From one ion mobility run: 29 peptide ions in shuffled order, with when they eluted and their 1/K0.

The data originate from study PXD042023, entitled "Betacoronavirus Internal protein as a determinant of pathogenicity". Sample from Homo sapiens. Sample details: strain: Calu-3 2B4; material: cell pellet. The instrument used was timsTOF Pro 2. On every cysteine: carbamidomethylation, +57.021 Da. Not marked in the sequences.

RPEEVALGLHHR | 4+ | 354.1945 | 12.8 min | 0.684
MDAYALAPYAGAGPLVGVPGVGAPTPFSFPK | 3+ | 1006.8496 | 54.4 min | 1.077
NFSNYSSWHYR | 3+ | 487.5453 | 26.1 min | 0.792
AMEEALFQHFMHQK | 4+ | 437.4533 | 37.5 min | 0.747
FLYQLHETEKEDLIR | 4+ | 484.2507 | 32.9 min | 0.829
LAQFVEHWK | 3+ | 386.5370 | 26.7 min | 0.729
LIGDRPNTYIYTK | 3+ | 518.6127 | 26.3 min | 0.832
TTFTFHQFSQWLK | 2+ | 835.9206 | 43.6 min | 1.139
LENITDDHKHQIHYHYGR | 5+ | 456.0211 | 15.4 min | 0.762
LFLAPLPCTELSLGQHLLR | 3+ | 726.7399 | 50.5 min | 0.982
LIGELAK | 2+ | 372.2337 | 21.2 min | 0.773
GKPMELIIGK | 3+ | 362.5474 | 26.2 min | 0.705
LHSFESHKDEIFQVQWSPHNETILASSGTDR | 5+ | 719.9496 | 37.3 min | 0.997
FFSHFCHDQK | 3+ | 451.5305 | 14.5 min | 0.747
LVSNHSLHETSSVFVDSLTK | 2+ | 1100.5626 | 32.7 min | 1.256
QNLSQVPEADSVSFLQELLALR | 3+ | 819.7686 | 57.0 min | 1.014
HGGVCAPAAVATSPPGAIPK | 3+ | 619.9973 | 27.7 min | 0.957
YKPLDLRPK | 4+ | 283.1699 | 17.5 min | 0.676
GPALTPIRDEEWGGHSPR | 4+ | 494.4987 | 26.4 min | 0.828
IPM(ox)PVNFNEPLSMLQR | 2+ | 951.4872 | 47.4 min | 1.154
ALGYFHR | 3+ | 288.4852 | 17.3 min | 0.668
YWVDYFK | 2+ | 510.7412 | 40.4 min | 0.865
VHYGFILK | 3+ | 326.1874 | 27.7 min | 0.717
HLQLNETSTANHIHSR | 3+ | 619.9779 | 13.5 min | 0.889
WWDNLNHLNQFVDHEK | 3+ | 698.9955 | 39.9 min | 0.944
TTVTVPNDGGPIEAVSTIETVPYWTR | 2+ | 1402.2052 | 50.7 min | 1.402
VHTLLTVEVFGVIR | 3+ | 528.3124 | 45.8 min | 0.857
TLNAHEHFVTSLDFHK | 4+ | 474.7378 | 26.9 min | 0.807
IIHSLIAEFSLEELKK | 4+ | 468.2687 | 42.2 min | 0.803